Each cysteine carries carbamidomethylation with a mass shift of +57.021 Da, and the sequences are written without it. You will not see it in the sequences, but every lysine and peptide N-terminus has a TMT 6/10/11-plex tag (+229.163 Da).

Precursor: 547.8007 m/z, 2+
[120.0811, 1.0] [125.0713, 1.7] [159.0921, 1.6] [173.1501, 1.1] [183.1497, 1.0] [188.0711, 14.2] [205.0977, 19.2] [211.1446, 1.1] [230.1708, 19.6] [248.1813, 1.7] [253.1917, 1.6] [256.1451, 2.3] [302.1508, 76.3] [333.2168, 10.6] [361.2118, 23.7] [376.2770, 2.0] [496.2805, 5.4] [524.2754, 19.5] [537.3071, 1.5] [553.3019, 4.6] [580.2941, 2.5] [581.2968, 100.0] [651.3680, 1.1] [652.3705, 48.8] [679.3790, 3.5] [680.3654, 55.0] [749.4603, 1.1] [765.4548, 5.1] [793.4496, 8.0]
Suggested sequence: MYGVLPW
ID confidence: 99%
Alternative assignments: nothing close
Modifications: only the fixed ones; Molecular formula: C51[13C]4H80N9[15N]O11S; Error: +3.2 ppm; Protein: Myelin proteolipid protein (Plp1, P60202); Residues the ladder does not order: none
Peak labels: imm W = 159.0921, int. LP-CO = 183.1497, y1 = 205.0977, int. LP = 211.1446, intact tag = 230.1708, y2 = 302.1508, a1 = 333.2168, b1 = 361.2118, a2 = 496.2805, b2 = 524.2754, a3 = 553.3019, b3 = 581.2968, a4 = 652.3705, b4 = 680.3654, a5 = 765.4548, b5 = 793.4496

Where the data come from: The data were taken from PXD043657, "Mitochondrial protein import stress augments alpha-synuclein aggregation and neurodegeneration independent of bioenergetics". Sample source (organism): Mus musculus. Sample conditions: material: spinal cord, Triton X-100 insoluble fraction; extract: 0.5% Triton X-100 insoluble fraction. The peptides come from proteins digested with trypsin. Recorded on Orbitrap Fusion Lumos.